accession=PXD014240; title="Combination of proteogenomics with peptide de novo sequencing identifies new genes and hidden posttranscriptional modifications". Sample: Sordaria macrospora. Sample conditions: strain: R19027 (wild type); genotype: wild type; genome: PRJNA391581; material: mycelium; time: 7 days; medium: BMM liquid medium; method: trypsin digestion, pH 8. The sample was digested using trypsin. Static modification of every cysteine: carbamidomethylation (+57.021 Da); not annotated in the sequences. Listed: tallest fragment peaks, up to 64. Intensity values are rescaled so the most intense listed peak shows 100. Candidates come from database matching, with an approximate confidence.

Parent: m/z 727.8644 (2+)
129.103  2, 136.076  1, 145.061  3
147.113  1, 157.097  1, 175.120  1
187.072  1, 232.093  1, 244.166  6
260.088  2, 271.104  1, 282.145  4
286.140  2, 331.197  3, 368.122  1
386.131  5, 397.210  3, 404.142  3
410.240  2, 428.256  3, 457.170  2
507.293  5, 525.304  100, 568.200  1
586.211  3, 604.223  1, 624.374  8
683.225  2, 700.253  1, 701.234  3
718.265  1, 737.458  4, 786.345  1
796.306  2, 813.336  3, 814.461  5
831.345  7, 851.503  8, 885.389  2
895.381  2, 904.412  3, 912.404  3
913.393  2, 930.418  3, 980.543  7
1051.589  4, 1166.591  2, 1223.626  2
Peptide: SGSGDAENLVPPSPK
P(correct): 90%
Elemental formula: C61H99N17O24; Calculated monoisotopic mass: 1453.7049 Da; Mass error: +6.4 ppm; Share of listed intensity explained: 87%; Cleavages seen: 12 of 14; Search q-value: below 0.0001; Protein match: Uncharacterized protein (SMACR_00183, A0A8S9A7U9); Taxon: Sordaria macrospora; Measured neutral mass: 1453.714 Da; Stretches of unproven order: S1-G2, G4-D5
Peaks accounted for: 129.103 = y1-18 | 145.061 = b2 | 147.113 = y1 | 187.072 = internal-DA | 232.093 = b3 | 244.166 = y2 | 260.088 = internal-SGD | 271.104 = b4-18 | 282.145 = internal-PPS | 331.197 = y3 | 386.131 = b5-18 | 404.142 = b5 | 410.240 = y4-18 | 428.256 = y4 | 457.170 = b6-18 | 507.293 = y5-18 | 525.304 = y5 | 586.211 = b7-18 | 604.223 = b7 | 624.374 = y6 | 700.253 = b8-18 | 701.234 = b8-17 | 718.265 = b8 | 737.458 = y7 | 813.336 = b9-18 | 831.345 = b9 | 851.503 = y8 | 912.404 = b10-18 | 913.393 = b10-17 | 930.418 = b10 | 980.543 = y9 | 1051.589 = y10 | 1223.626 = y12